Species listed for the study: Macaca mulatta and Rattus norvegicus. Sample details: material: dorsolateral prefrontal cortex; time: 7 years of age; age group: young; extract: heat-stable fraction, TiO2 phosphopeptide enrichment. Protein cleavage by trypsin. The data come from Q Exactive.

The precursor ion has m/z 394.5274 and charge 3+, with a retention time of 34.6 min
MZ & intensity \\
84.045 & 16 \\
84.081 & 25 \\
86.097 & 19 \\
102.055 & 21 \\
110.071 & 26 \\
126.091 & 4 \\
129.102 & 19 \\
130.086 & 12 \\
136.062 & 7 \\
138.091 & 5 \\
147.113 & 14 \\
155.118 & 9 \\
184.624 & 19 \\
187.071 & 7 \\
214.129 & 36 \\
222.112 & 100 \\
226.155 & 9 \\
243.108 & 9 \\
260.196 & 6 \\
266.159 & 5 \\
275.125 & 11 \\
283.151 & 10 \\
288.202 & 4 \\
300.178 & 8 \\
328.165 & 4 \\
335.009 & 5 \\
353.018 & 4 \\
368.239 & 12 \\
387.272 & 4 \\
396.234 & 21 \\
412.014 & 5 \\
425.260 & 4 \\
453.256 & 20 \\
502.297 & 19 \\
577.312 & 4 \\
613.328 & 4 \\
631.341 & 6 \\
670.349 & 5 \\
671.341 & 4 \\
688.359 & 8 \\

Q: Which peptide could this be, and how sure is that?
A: RGS[+79.9663]IGENQIK
Reliability: confident

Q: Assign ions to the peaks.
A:
84.05  imm E-H2O
84.08  imm K-NH3
86.10  imm L/I
102.06  imm E
129.10  y_1-H2O+
130.09  y_1-NH3+
147.11  y_1+
214.13  b_2+
260.20  y_2+
283.15  b_3-H3PO4+
396.23  b_4-H3PO4+
453.26  b_5-H3PO4+
502.30  y_4+
613.33  y_5-H2O+
631.34  y_5+
670.35  y_6-H2O+
671.34  y_6-NH3+
688.36  y_6+

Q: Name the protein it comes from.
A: Caldesmon 1 (CALD1, F7H4M2, Macaca mulatta), residues 202 to 211.